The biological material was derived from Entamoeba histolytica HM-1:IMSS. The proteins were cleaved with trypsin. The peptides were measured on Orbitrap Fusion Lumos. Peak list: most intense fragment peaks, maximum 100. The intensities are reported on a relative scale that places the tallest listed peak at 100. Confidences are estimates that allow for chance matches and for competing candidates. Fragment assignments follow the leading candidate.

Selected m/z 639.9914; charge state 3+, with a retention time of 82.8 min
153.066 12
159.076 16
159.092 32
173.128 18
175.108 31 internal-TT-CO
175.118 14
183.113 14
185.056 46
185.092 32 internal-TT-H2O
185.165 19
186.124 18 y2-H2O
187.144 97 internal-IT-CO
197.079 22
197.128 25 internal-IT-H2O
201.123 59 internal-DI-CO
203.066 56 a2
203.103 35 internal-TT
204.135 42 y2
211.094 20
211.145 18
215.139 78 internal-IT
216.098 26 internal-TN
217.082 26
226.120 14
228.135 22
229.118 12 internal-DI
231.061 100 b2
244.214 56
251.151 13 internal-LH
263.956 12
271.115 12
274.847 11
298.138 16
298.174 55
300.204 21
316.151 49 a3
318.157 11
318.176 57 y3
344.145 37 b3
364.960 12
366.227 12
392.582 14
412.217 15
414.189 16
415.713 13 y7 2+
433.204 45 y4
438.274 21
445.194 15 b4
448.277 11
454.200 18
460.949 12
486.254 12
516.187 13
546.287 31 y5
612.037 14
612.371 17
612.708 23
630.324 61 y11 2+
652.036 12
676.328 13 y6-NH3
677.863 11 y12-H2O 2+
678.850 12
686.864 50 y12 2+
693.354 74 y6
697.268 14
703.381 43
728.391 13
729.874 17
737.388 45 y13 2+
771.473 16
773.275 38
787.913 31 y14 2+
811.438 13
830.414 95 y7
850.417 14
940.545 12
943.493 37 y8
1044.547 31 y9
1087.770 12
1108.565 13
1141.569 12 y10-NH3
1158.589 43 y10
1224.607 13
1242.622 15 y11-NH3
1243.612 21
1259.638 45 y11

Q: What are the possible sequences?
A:
1. DDITTLTNTLHFLDNGK, probability 0.99